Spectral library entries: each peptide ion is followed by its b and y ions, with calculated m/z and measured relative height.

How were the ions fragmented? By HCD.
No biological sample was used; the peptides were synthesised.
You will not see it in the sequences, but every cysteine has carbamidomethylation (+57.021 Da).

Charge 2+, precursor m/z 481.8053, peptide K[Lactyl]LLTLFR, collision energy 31
175.119 122 y1
314.207 244 b2
322.187 74 y2
427.292 117 b3
435.271 92 y3
528.339 10 b4
536.319 385 y4
641.423 1 b5
649.403 999 y5
762.487 333 y6
788.492 1 b6

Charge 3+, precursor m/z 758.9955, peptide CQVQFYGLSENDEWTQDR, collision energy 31
175.119 999 y1
209.606 47 y3++
289.096 370 b2
290.146 339 y2
388.165 362 b3
418.204 125 y3
516.224 247 b4
519.252 673 y4
640.263 57 y10++
663.292 337 b5
696.805 10 y11++
705.331 527 y5
826.355 56 b6
834.374 293 y6
880.382 60 y14++
883.377 170 b7
949.401 514 y7
996.461 153 b8
1063.444 452 y8
1192.487 140 y9
1279.519 165 y10
1392.603 25 y11
1449.624 82 y12

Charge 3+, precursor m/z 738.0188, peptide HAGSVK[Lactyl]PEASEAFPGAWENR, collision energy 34
175.119 91 y1
209.103 87 b2
266.125 18 b3
289.162 87 y2
326.674 40 b6++
353.157 15 b4
375.201 46 b7++
415.201 261 y7++
418.204 39 y3
439.722 59 b8++
452.225 80 b5
475.241 97 b9++
488.735 27 y8++
518.757 14 b10++
583.278 26 b11++
604.284 94 y4
618.796 14 b12++
652.341 621 b6
675.321 50 y5
732.331 191 y13++
732.342 191 y6
769.368 19 b15++
829.395 999 y7
878.437 87 b8
949.474 131 b9
976.464 165 y8
1036.506 42 b10
1047.501 142 y9
1165.548 62 b11
1176.543 37 y10
1236.585 166 b12
1263.575 59 y11
1334.612 33 y12
1383.654 67 b13

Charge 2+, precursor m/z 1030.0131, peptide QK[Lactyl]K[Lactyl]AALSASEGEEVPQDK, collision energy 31
147.113 8 y1
262.140 44 y2
329.182 161 b2
390.198 10 y3
487.251 999 y4
515.282 2 b9++
529.298 113 b3
586.320 88 y5
600.335 62 b4
671.372 72 b5
715.362 38 y6
730.349 7 y14++
784.456 53 b6
865.926 10 y16++
871.488 18 b7
901.426 70 y8
942.525 3 b8
965.984 45 y17++
1029.557 855 b9
1117.501 152 y10
1158.600 2 b10
1188.538 78 y11
1275.570 249 y12
1388.654 92 y13
1459.691 71 y14
1473.707 10 b13
1530.728 114 y15
1572.775 9 b14
1730.844 78 y16

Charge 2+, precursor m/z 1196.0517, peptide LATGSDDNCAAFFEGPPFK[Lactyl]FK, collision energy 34
147.113 197 y1
185.128 153 b2
294.181 184 y2
494.297 370 y3
738.419 314 y5
835.471 999 y6
892.493 912 y7
1021.535 237 y8
1168.604 340 y9
1315.672 386 y10
1386.709 280 y11
1457.746 193 y12

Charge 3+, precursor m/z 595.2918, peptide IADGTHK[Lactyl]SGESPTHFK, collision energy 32
147.113 88 y1
185.128 737 b2
294.181 215 y2
300.155 65 b3
315.174 53 y5++
357.177 12 b4
358.690 125 y6++
423.211 26 y7++
431.240 153 y3
441.719 10 b8++
470.230 16 b9++
532.288 63 y4
534.751 58 b10++
629.341 310 y5
663.826 347 y11++
714.349 27 y12++
716.373 277 y6
742.860 435 y13++
800.374 999 y14++
835.892 886 y15++
845.415 34 y7
902.437 168 y8
939.453 23 b9
989.469 311 y9
1068.496 19 b10
1155.528 14 b11
1189.585 155 y10
1326.644 3 y11